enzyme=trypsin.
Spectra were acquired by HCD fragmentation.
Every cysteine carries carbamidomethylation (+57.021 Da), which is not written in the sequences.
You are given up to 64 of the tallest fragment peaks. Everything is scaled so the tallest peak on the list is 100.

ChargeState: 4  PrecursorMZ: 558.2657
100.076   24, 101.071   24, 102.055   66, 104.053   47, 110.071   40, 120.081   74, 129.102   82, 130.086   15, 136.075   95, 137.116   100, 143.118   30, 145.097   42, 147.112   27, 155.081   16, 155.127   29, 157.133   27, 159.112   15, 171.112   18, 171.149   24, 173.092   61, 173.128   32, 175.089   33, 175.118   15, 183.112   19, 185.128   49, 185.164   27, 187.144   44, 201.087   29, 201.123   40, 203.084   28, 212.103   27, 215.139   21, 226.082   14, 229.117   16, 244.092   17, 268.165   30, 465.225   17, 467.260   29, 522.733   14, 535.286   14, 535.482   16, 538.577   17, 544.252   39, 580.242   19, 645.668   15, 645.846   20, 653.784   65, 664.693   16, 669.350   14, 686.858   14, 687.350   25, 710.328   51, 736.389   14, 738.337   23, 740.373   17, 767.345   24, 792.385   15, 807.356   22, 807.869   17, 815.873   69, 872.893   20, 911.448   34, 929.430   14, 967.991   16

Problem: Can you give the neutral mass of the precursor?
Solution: M = (m/z − 1.00728) × 4 = 2229.034 Da.

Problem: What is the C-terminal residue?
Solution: Lysine (K).

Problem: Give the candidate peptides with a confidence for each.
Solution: ATLAENPNLFDDHEEGRSSK, firm

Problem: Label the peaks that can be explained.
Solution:
m/z 129.10: y1-H2O
m/z 120.08: F immonium
m/z 815.87: y14^2
m/z 102.06: E immonium
m/z 653.78: y11^2
m/z 173.09: b2
m/z 710.33: y12^2
m/z 145.10: a2
m/z 110.07: H immonium
m/z 544.25: y14^3
m/z 268.17: b3-H2O
m/z 147.11: y1
m/z 767.35: y13^2
m/z 807.36: y14-NH3^2
m/z 872.89: y15^2
m/z 580.24: y10^2
m/z 465.23: y8^2
m/z 155.08: b2-H2O
m/z 792.39: y7
m/z 130.09: y1-NH3
m/z 522.73: y9^2
m/z 929.43: y8